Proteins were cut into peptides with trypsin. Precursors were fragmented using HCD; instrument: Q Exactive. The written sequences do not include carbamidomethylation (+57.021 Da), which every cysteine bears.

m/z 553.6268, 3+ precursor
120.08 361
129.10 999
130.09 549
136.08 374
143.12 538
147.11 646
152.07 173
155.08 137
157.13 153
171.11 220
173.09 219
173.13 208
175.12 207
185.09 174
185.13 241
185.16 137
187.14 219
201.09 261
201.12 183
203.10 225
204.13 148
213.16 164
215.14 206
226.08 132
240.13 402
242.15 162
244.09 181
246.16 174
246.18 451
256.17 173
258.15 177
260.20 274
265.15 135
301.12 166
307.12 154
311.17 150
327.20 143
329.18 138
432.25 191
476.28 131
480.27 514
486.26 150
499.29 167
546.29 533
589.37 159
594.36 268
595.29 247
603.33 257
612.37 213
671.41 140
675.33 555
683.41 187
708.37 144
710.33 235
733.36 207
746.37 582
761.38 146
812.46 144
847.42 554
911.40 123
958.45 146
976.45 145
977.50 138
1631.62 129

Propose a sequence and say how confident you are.
EKVAALAETAENADVK
Confidence in the match: 98%

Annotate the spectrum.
[(129.10, "y1-H2O"), (130.09, "y1-NH3"), (147.11, "y1"), (240.13, "b2-H2O"), (242.15, "VAA internal"), (246.18, "y2"), (256.17, "AAL internal"), (258.15, "b2"), (301.12, "NAD internal"), (327.20, "AALA internal"), (432.25, "y4"), (499.29, "b5"), (546.29, "y5"), (594.36, "b6-H2O"), (612.37, "b6"), (675.33, "y6"), (683.41, "b7"), (746.37, "y7"), (812.46, "b8"), (847.42, "y8"), (958.45, "y9-H2O"), (976.45, "y9")]

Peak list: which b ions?
b2, b5, b6, b7 and b8.

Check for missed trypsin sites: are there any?
1 found, after K2.

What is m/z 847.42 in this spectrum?
The peak at m/z 847.42 is the ion y8, which here means the last 8 residues (TAENADVK), charge 1+.